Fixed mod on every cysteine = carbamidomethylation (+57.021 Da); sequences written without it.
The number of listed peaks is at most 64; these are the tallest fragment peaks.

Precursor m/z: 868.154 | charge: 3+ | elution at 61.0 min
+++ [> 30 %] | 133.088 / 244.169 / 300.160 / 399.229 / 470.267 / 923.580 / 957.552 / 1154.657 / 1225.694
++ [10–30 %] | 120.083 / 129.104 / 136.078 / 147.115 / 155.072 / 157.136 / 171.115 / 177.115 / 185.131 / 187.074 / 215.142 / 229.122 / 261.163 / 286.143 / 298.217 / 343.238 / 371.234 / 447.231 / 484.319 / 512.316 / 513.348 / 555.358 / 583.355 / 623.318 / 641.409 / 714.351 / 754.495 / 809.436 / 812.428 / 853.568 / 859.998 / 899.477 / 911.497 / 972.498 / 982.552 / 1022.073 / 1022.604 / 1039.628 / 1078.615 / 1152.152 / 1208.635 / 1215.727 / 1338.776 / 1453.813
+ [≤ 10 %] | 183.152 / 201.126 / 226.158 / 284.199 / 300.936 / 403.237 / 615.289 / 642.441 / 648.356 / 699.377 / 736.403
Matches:
1. DAIFLEPIDGTSKPYINIIVANAK | strong, 90%
Modifications: none; Chemical formula: C120H192N28O36; Share of listed intensity explained: 23%; Bonds covered: 8 of 23; Protein: Lipoprotein (RAK27_09635, A0AAW9JQH6); Protein's organism: Carnobacterium maltaromaticum; Precursor neutral mass: 2601.440 Da
Peaks accounted for:
- F immonium, 120.083
- y1-H2O, 129.104
- Y immonium, 136.078
- y1, 147.115
- b2, 187.074
- y2-NH3, 201.126
- int. IVA, 284.199
- int. IDG, 286.143
- b3, 300.160
- y4, 403.237
- b4, 447.231
- y18++, 957.552
- y19++, 1022.073
- y20++, 1078.615
- y21++, 1152.152
- y11, 1215.727

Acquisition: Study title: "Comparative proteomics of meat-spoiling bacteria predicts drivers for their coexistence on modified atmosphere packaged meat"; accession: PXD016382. Conditions of this sample: material: bacterial cells; medium: meat simulation medium; time: exponential growth phase. Protease: trypsin. Mass spectrometer: Q Exactive HF-X. Fragmentation method: HCD.